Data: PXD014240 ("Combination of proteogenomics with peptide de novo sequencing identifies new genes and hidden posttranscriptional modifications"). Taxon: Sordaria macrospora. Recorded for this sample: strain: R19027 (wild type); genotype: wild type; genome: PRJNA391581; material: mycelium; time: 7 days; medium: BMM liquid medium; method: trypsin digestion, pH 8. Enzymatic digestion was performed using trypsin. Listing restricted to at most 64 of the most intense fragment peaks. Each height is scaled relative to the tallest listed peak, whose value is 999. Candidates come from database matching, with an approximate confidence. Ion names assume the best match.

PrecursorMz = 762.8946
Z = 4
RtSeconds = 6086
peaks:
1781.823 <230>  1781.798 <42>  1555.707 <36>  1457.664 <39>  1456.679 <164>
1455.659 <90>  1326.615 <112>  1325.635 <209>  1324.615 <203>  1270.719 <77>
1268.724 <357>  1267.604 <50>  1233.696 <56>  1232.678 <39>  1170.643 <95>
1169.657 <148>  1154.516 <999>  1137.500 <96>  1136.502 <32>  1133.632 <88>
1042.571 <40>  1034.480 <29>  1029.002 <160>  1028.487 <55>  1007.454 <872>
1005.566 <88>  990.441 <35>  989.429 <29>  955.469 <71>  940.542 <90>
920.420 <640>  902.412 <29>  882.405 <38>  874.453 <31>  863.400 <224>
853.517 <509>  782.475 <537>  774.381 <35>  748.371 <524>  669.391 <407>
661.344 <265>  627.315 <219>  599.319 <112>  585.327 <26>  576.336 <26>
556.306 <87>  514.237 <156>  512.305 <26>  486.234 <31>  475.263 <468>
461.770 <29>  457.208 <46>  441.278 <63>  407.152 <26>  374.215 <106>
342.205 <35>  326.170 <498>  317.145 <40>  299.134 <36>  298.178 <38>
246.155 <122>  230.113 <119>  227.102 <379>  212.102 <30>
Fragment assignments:
ion	m/z
y2	246.155
y3	374.215
y4	475.263
y5	661.344
y6	748.371
y7	863.400
y8	920.420
y9	1007.454
y10	1154.516
y11	1267.604
y12	1324.615
y13	1455.659
b4	441.278
b5	556.306
b6	669.391
b7	782.475
b8	853.517
b9	940.542
b11	1169.657
b11^2	585.327
b12	1268.724
y8-H2O	902.412
y9-H2O	989.429
y9-NH3	990.441
y10-H2O	1136.502
y10-NH3	1137.500
y16-NH3^2	882.405
b9-H2O^2	461.770
int(TQ-H2O)	212.102
int(PE)	227.102
int(TQ)	230.113
int(STQ-H2O)	299.134
int(STQ)	317.145
int(VPE)	326.170
int(FSGD)	407.152
int(PEVM)	457.208
int(PEVMGI)	627.315
Top hit: KNVVDLLASTQVPEVMGIFSGDSWTQAR
P(correct): 0.99
Molecular formula: C134H214N36O43S
Calculated monoisotopic mass: 3047.5386 Da
Share of listed intensity explained: 80%
Bond coverage: 20 of 27
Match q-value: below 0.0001
From protein: Uncharacterized protein (SMACR_00206, A0A8S9A4A3)
Protein positions: 183-210
Observed mass: 3047.549 Da